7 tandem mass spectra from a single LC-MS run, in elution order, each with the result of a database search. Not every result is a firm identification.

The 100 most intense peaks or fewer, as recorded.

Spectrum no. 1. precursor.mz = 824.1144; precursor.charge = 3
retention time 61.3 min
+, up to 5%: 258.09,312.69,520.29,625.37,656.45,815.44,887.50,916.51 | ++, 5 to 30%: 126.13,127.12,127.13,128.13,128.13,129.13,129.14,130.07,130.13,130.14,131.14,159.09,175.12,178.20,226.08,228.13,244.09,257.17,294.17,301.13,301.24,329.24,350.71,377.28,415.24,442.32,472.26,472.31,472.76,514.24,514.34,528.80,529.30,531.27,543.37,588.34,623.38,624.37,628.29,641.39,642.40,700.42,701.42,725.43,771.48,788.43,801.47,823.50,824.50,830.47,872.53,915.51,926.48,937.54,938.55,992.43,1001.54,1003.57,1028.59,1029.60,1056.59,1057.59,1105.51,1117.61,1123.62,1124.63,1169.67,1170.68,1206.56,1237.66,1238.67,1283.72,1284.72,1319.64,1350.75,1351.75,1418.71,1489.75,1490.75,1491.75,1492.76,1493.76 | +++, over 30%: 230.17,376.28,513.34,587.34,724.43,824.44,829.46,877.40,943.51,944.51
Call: K[TMT6plex]NDIENILNWNVM[Oxidation]QHK[TMT6plex]
Estimated probability: 0.75
Runners-up: [TMT6plex]-KNDIENILNWNVM[Oxidation]QHK[TMT6plex], probability 0.20
Localization is not certain.
From protein: Cytoplasmic aconitate hydratase (Aco1, P28271)
Fragment ions for the leading candidate:
376.28,y1
513.34,y2
257.17,y2++
641.39,y3
788.43,y4
887.50,y5
1001.54,y6
472.31,b2
587.34,b3
294.17,b3++
700.42,b4
350.71,b4++
829.46,b5
415.24,b5++
943.51,b6
472.26,b6++
1056.59,b7
528.80,b7++
1169.67,b8
1283.72,b9
623.38,y3-H2O
624.37,y3-NH3
312.69,y3-NH3++
724.43,y4-CH4SO
823.50,y5-CH4SO
937.54,y6-CH4SO
1123.62,y7-CH4SO
1237.66,y8-CH4SO
1350.75,y9-CH4SO
926.48,b6-NH3
520.29,b7-NH3++
801.47,a5
915.51,a6
1028.59,a7
226.08,internal-EN-H2O
228.13,internal-NI
244.09,internal-EN
301.13,internal-NW
514.24,internal-NWNV
159.09,Imm-W
230.17,whole tag
126.13,reporter
127.12,reporter
127.13,reporter
128.13,reporter
128.13,reporter
129.13,reporter
129.14,reporter
130.13,reporter
130.14,reporter
131.14,reporter
377.28,y1 13C
472.76,b6++ 13C
514.34,y2 13C
529.30,b7++ 13C
588.34,b3 13C
625.37,y3-NH3 13C
642.40,y3 13C
701.42,b4 13C
725.43,y4-CH4SO 13C
824.50,y5-CH4SO 13C
830.47,b5 13C
916.51,a6 13C
938.55,y6-CH4SO 13C
944.51,b6 13C
1029.60,a7 13C
1057.59,b7 13C
1124.63,y7-CH4SO 13C
1170.68,b8 13C
1238.67,y8-CH4SO 13C
1284.72,b9 13C
1351.75,y9-CH4SO 13C

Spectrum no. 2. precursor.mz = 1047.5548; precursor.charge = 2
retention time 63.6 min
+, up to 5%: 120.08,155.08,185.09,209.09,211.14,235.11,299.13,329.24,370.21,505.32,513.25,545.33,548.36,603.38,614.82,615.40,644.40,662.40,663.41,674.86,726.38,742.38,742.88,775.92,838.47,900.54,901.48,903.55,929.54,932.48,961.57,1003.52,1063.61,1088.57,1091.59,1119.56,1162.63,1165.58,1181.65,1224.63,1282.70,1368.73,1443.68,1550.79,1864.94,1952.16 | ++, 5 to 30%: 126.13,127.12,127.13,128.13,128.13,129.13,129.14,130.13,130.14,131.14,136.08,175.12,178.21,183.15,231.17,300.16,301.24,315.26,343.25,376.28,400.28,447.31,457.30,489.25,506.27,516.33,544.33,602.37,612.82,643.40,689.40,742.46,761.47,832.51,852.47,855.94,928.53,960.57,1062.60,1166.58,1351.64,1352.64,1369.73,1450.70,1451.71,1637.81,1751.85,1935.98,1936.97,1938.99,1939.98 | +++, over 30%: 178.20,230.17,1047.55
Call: [TMT6plex]-LNSVVGEYANAC[Carbamidomethyl]LQVAR at M+1
Estimated probability: 0.99
Runners-up: n/a
Bonds covered: 9 of 16; From protein: Isoamyl acetate-hydrolyzing esterase 1 homolog (Iah1, Q9DB29)
Fragment ions:
175.12,y1
1165.58,y10
1351.64,y12
1450.70,y13
343.25,b1
457.30,b2
544.33,b3
643.40,b4
742.46,b5
928.53,b7
1091.59,b8
1162.63,b9
315.26,a1
516.33,a3
615.40,a4
900.54,a7
136.08,Imm-Y
230.17,whole tag
126.13,reporter
127.12,reporter
127.13,reporter
128.13,reporter
128.13,reporter
129.13,reporter
129.14,reporter
130.13,reporter
130.14,reporter
131.14,reporter
231.17,whole tag 13C
545.33,b3 13C
644.40,b4 13C
929.54,b7 13C
1166.58,y10 13C
1352.64,y12 13C
1451.71,y13 13C

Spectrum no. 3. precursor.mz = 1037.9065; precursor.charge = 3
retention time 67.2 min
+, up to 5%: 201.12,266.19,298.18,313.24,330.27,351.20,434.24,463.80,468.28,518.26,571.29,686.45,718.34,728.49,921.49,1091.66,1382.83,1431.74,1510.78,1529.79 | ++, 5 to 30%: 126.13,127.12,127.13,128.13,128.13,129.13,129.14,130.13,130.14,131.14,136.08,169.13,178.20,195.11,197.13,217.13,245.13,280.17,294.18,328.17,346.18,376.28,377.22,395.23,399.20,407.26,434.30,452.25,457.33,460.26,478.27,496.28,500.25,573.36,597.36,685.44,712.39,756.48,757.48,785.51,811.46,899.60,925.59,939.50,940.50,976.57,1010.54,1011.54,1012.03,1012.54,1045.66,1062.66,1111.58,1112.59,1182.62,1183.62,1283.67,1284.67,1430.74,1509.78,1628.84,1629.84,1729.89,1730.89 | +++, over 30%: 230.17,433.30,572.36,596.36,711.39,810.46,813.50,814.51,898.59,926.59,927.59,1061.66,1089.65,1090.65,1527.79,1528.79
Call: K[TMT6plex]VDIAGIYPPVTTPFTATAEVDYGK[TMT6plex]
Estimated probability: 0.98
Runners-up: n/a
Bonds covered: 21 of 24; From protein: 4-hydroxy-2-oxoglutarate aldolase, mitochondrial (Hoga1, Q9DCU9)
Fragment ions:
376.28,y1
433.30,y2
596.36,y3
711.39,y4
810.46,y5
939.50,y6
1010.54,y7
1111.58,y8
1182.62,y9
1283.67,y10
1430.74,y11
1527.79,y12
1628.84,y13
1729.89,y14
457.33,b2
572.36,b3
685.44,b4
756.48,b5
813.50,b6
407.26,b6++
926.59,b7
463.80,b7++
1089.65,b8
1382.83,b11
921.49,y6-H2O
1509.78,y12-H2O
330.27,a1
728.49,a5
785.51,a6
898.59,a7
1061.66,a8
169.13,internal-PV-CO
195.11,internal-PP
197.13,internal-PV
201.12,internal-VT
217.13,internal-PF-CO
245.13,internal-PF
280.17,internal-PVT-H2O
294.18,internal-PPV
298.18,internal-PVT
328.17,internal-TPF-H2O
346.18,internal-TPF
395.23,internal-PPVT
496.28,internal-PPVTT
518.26,internal-PFTAT
136.08,Imm-Y
230.17,whole tag
126.13,reporter
127.12,reporter
127.13,reporter
128.13,reporter
128.13,reporter
129.13,reporter
129.14,reporter
130.13,reporter
130.14,reporter
131.14,reporter
434.30,y2 13C
573.36,b3 13C
597.36,y3 13C
686.45,b4 13C
712.39,y4 13C
757.48,b5 13C
811.46,y5 13C
814.51,b6 13C
899.60,a7 13C
927.59,b7 13C
940.50,y6 13C
1011.54,y7 13C
1062.66,a8 13C
1090.65,b8 13C
1091.66,b8 13C2
1112.59,y8 13C
1183.62,y9 13C
1284.67,y10 13C
1431.74,y11 13C
1510.78,y12-H2O 13C
1528.79,y12 13C
1529.79,y12 13C2
1629.84,y13 13C
1730.89,y14 13C

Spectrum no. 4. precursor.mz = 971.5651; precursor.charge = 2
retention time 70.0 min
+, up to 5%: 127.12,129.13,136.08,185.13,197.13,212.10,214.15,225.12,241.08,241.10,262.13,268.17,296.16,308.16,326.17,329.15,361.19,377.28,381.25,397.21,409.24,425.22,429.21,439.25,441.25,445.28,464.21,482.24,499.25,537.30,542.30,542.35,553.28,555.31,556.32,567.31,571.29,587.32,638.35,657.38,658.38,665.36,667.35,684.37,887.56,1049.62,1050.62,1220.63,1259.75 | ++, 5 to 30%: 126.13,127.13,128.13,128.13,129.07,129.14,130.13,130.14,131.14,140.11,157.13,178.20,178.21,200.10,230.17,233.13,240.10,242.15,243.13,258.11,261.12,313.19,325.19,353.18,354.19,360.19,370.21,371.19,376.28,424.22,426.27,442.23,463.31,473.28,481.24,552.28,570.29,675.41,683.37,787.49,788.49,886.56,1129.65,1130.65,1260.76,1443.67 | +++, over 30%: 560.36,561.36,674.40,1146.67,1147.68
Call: EQLQALIPYVLNPSK[TMT6plex]
Estimated probability: 0.99
Runners-up: n/a
Bonds covered: 13 of 14; From protein: Atlastin-3 (Atl3, Q91YH5)
Fragment ions:
376.28,y1
463.31,y2
560.36,y3
674.40,y4
787.49,y5
886.56,y6
1049.62,y7
1146.67,y8
1259.75,y9
258.11,b2
371.19,b3
499.25,b4
570.29,b5
683.37,b6
542.35,y3-H2O
657.38,y4-NH3
1129.65,y8-NH3
240.10,b2-H2O
241.08,b2-NH3
353.18,b3-H2O
481.24,b4-H2O
552.28,b5-H2O
665.36,b6-H2O
542.30,a5
157.13,internal-AL-CO
185.13,internal-AL
200.10,internal-QA
212.10,internal-NP
214.15,internal-QL-CO
233.13,internal-PY-CO
242.15,internal-QL
261.12,internal-PY
313.19,internal-LQA
325.19,internal-LNP
360.19,internal-PYV
370.21,internal-QLQ
426.27,internal-LQAL
441.25,internal-QLQA
473.28,internal-IPYV
587.32,internal-PYVLN
684.37,internal-PYVLNP
136.08,Imm-Y
230.17,whole tag
126.13,reporter
127.12,reporter
127.13,reporter
128.13,reporter
128.13,reporter
129.13,reporter
129.14,reporter
130.13,reporter
130.14,reporter
131.14,reporter
241.10,b2-H2O 13C
262.13,internal-PY 13C
354.19,b3-H2O 13C
361.19,internal-PYV 13C
377.28,y1 13C
482.24,b4-H2O 13C
553.28,b5-H2O 13C
561.36,y3 13C
571.29,b5 13C
658.38,y4-NH3 13C
675.41,y4 13C
788.49,y5 13C
887.56,y6 13C
1050.62,y7 13C
1130.65,y8-NH3 13C

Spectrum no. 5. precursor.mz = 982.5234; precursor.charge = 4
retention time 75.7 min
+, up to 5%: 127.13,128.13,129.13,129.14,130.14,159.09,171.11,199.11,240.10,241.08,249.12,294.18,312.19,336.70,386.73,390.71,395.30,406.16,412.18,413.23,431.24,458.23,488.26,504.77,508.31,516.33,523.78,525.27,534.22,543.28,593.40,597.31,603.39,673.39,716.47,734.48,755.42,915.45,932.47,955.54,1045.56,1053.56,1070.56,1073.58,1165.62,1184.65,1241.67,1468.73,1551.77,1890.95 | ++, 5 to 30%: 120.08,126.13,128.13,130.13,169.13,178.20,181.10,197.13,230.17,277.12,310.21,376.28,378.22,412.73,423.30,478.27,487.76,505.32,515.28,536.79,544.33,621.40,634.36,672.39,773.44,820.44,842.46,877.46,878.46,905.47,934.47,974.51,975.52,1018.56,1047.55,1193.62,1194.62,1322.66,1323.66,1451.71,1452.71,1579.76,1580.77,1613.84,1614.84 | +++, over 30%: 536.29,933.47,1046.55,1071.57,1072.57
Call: [TMT6plex]-GGSLQTC[Carbamidomethyl]IFEEQPTLPVLLPTSSGLPPGWEEK[TMT6plex] at M+1
Estimated probability: 0.99
Runners-up: n/a
Bonds covered: 21 of 31; From protein: E3 ubiquitin-protein ligase NEDD4 (Nedd4, P46935)
Fragment ions:
376.28,y1
505.32,y2
634.36,y3
820.44,y4
877.46,y5
974.51,y6
487.76,y6++
1071.57,y7
536.29,y7++
1184.65,y8
1241.67,y9
1613.84,y13
431.24,b3
544.33,b4
672.39,b5
773.44,b6
933.47,b7
1046.55,b8
1193.62,b9
1322.66,b10
1451.71,b11
1579.76,b12
1890.95,b15
1053.56,y7-H2O
755.42,b6-H2O
915.45,b7-H2O
516.33,a4
905.47,a7
1018.56,a8
1165.62,a9
1551.77,a12
169.13,internal-PV-CO
171.11,internal-GL
181.10,internal-PT-H2O
197.13,internal-PV
199.11,internal-PT
249.12,internal-FE-CO
277.12,internal-FE
294.18,internal-PTL-H2O
310.21,internal-LPV
312.19,internal-PTL
406.16,internal-FEE
423.30,internal-LPVL
508.31,internal-PTLPV
534.22,internal-FEEQ
543.28,internal-PTSSGL
621.40,internal-PTLPVL
120.08,Imm-F
159.09,Imm-W
230.17,whole tag
126.13,reporter
127.13,reporter
128.13,reporter
128.13,reporter
129.13,reporter
129.14,reporter
130.13,reporter
130.14,reporter
488.26,y6++ 13C
536.79,y7++ 13C
673.39,b5 13C
878.46,y5 13C
934.47,b7 13C
975.52,y6 13C
1047.55,b8 13C
1072.57,y7 13C
1073.58,y7 13C2
1194.62,b9 13C
1323.66,b10 13C
1452.71,b11 13C
1580.77,b12 13C
1614.84,y13 13C

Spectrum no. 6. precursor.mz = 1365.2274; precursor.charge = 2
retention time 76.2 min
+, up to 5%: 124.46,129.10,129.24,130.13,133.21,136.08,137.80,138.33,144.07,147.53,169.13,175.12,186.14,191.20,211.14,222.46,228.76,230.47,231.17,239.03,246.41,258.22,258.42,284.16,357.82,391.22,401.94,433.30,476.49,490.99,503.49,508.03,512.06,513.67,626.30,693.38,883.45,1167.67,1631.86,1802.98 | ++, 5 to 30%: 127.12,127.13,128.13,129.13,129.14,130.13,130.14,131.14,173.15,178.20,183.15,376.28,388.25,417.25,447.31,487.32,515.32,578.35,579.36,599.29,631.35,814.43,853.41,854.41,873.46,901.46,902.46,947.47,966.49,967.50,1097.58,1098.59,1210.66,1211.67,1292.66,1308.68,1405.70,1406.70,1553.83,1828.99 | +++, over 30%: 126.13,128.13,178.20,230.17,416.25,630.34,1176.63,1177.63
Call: [TMT6plex]-WVDPSSPVLLNDPILC[Carbamidomethyl]DMAK[TMT6plex] at M+1
Estimated probability: 0.99
Runners-up: n/a
Bonds covered: 15 of 19; From protein: Aldo-keto reductase family 1, member C19 (Akr1c19, G3X9Y6)
Fragment ions:
376.28,y1
447.31,y2
578.35,y3
693.38,y4
853.41,y5
966.49,y6
1176.63,y8
1405.70,y10
1631.86,y12
416.25,b1
515.32,b2
630.34,b3
814.43,b5
901.46,b6
1097.58,b8
1210.66,b9
883.45,b6-H2O
388.25,a1
487.32,a2
873.46,a6
183.15,internal-PI-CO
211.14,internal-PI
284.16,internal-SPV
599.29,internal-PILC[Carbamidomethyl]D
230.17,whole tag
126.13,reporter
127.12,reporter
127.13,reporter
128.13,reporter
128.13,reporter
129.13,reporter
129.14,reporter
130.13,reporter
130.13,reporter
130.14,reporter
131.14,reporter
231.17,whole tag 13C
417.25,b1 13C
579.36,y3 13C
631.35,b3 13C
854.41,y5 13C
902.46,b6 13C
967.50,y6 13C
1098.59,b8 13C
1177.63,y8 13C
1211.67,b9 13C
1406.70,y10 13C

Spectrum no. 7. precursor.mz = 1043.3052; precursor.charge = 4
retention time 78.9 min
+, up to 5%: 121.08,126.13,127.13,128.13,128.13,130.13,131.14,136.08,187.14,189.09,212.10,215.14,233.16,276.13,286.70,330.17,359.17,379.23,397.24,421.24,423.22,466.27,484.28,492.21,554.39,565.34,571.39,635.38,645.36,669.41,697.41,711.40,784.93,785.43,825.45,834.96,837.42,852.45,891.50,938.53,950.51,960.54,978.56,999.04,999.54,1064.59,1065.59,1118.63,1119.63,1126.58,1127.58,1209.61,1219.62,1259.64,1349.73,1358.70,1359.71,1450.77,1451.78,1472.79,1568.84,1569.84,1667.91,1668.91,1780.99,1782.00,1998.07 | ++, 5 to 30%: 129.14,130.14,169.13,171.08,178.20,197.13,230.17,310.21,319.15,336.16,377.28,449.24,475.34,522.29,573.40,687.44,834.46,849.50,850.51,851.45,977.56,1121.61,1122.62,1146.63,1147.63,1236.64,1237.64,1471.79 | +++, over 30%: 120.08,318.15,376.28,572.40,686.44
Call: STFLPVLSSVQNLAHPPEVVLTDFQTLDGSQYNPVK[TMT6plex]
Estimated probability: 0.90
Runners-up: n/a
Bonds covered: 15 of 35; From protein: Bifunctional coenzyme A synthase (Coasy, Q9DBL7)
Fragment ions:
376.28,y1
475.34,y2
572.40,y3
286.70,y3++
686.44,y4
849.50,y5
977.56,y6
1064.59,y7
1121.61,y8
1236.64,y9
1349.73,y10
1450.77,y11
189.09,b2
336.16,b3
449.24,b4
645.36,b6
554.39,y3-H2O
669.41,y4-NH3
960.54,y6-NH3
1219.62,y9-NH3
171.08,b2-H2O
318.15,b3-H2O
950.51,b18-H2O++
421.24,a4
169.13,internal-PV-CO
187.14,internal-LT-CO
197.13,internal-PV
212.10,internal-NP
215.14,internal-LT
276.13,internal-FQ
310.21,internal-LPV
330.17,internal-LTD
397.24,internal-PVLS
423.22,internal-PPEV
484.28,internal-PVLSS
492.21,internal-TDFQ
522.29,internal-PPEVV
635.38,internal-PPEVVL
120.08,Imm-F
136.08,Imm-Y
230.17,whole tag
126.13,reporter
127.13,reporter
128.13,reporter
128.13,reporter
129.14,reporter
130.13,reporter
130.14,reporter
131.14,reporter
121.08,Imm-F 13C
319.15,b3-H2O 13C
377.28,y1 13C
573.40,y3 13C
687.44,y4 13C
850.51,y5 13C
978.56,y6 13C
1065.59,y7 13C
1122.62,y8 13C
1237.64,y9 13C
1451.78,y11 13C

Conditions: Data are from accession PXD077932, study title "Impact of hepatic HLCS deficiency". The sample analysed here came from Mus musculus. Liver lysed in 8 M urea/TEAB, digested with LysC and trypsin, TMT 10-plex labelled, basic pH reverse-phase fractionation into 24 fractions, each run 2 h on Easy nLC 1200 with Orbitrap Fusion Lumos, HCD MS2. Conditions of this sample: run type: fraction series; material: liver; genotype: Hlcs floxed; time: 24 h fasted; tmt mix: eGFP-injected control and iCre-injected Hlcs liver knockout; fraction: 8. Protein cleavage by trypsin. These are HCD spectra acquired on Orbitrap Fusion Lumos.